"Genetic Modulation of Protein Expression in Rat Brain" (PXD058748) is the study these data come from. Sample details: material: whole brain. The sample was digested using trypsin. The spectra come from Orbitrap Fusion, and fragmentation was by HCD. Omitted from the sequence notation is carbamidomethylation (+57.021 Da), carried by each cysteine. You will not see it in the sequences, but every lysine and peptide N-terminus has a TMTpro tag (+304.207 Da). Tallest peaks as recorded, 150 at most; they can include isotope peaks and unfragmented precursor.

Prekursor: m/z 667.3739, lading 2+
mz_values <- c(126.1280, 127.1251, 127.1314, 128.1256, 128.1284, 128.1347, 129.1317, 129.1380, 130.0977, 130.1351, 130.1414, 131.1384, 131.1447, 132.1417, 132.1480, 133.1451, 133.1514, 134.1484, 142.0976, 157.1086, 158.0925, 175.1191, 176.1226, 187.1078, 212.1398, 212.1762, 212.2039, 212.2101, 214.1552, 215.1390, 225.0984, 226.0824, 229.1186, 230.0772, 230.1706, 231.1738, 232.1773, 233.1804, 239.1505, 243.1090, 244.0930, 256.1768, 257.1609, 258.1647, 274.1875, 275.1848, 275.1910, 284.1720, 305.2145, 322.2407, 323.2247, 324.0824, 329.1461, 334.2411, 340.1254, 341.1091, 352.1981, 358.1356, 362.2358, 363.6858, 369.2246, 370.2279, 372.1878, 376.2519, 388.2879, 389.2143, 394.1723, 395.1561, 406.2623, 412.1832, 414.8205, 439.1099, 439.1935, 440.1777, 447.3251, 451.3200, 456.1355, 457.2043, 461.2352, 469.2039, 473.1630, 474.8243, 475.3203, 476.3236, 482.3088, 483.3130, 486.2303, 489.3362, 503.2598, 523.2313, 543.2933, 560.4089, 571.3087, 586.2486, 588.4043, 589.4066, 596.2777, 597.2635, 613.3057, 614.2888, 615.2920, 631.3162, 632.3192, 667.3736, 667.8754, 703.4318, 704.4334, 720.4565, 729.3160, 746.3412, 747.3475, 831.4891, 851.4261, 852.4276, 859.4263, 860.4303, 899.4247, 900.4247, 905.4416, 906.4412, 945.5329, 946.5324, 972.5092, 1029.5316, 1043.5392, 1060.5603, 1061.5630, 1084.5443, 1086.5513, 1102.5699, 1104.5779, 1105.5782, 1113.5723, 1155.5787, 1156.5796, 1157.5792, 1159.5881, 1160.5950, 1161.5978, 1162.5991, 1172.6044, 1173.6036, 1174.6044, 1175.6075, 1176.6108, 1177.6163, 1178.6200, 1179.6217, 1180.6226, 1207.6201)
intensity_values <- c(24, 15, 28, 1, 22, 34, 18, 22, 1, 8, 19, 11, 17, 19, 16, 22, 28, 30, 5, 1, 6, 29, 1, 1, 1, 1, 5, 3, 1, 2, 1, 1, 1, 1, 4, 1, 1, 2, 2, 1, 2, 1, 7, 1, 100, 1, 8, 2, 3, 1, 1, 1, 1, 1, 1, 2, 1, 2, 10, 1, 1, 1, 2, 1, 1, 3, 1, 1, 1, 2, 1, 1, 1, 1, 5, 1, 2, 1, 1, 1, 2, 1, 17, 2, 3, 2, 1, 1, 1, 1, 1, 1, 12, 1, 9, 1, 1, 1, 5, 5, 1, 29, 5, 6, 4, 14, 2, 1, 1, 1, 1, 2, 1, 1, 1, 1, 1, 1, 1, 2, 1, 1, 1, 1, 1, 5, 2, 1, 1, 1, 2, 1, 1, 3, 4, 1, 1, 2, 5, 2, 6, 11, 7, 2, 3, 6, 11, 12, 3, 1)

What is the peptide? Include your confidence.
GILDQNDVR
Reliability: high, 99%

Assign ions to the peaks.
175.1191 is y1; 274.1875 is y2; 389.2143 is y3; 503.2598 is y4; 631.3162 is y5; 746.3412 is y6; 859.4263 is y7; 972.5092 is y8; 362.2358 is b1; 475.3203 is b2; 588.4043 is b3; 703.4318 is b4; 831.4891 is b5; 945.5329 is b6; 1060.5603 is b7; 157.1086 is y1-18; 158.0925 is y1-17; 256.1768 is y2-18; 257.1609 is y2-17; 372.1878 is y3-17; 486.2303 is y4-17; 613.3057 is y5-18; 614.2888 is y5-17; 729.3160 is y6-17; 1043.5392 is b7-17; 334.2411 is a1; 447.3251 is a2; 560.4089 is a3; 667.3736 is parent^2+; 229.1186 is int(LD); 230.0772 is int(ND); 243.1090 is int(QN); 244.0930 is int(DQ); 329.1461 is int(NDV); 358.1356 is int(DQN); 457.2043 is int(QNDV); 473.1630 is int(DQND); 305.2145 is cleaved tag; 126.1280 is reporter; 127.1251 is reporter; 127.1314 is reporter; 128.1256 is reporter; 128.1284 is reporter; 128.1347 is reporter; 129.1317 is reporter; 129.1380 is reporter; 130.1351 is reporter; 130.1414 is reporter; 131.1384 is reporter; 131.1447 is reporter; 132.1417 is reporter; 132.1480 is reporter; 133.1451 is reporter; 133.1514 is reporter; 134.1484 is reporter; 176.1226 is y1 M+1; 258.1647 is y2-17 M+1; 275.1910 is y2 M+1; 476.3236 is b2 M+1; 589.4066 is b3 M+1; 615.2920 is y5-17 M+1; 632.3192 is y5 M+1; 667.8754 is parent^2+ M+1; 704.4334 is b4 M+1; 747.3475 is y6 M+1; 860.4303 is y7 M+1; 946.5324 is b6 M+1
Probable co-eluting peptide: TAVCDIPPR, charge 2, m/z 666.87; its peaks: 369.2246 is y3; 482.3088 is y4; 851.4261 is b5; 1061.5630 is b7